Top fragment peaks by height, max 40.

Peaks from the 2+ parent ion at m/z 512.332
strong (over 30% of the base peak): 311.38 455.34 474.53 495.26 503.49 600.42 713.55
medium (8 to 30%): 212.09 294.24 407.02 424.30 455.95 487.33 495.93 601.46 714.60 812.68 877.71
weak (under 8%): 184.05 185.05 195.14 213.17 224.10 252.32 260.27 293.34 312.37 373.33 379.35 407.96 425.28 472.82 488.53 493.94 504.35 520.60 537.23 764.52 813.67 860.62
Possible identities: {"NPVIINILK": "near certain, 99%"}
PTMs: none
Elemental formula: C48H86N12O12
Bonds covered: 8 of 8
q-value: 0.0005
Residues the ladder does not order: none
Explained peaks:
ion	m/z
a2+	184.05
b2-NH3+	195.14
b2+	212.09
y2+	260.27
b3-H2O+	293.34
b3-NH3+	294.24
b3+	311.38
y3+	373.33
y7++	407.02
b4+	424.30
b4+ 13C	425.28
y8++	455.34
y4+	487.33
precursor-H2O++	503.49
b5+	537.23
y5+	600.42
y5+ 13C	601.46
y6+	713.55
y6+ 13C	714.60
b7+	764.52
y7+	812.68
y7+ 13C	813.67
b8-NH3+	860.62
b8+	877.71

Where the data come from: The study's record names Bathymodiolus thermophilus and Bathymodiolus azoricus. The sample: material: gill tissue. Protease used: trypsin. The fragment scans are low resolution (about ±0.5 m/z).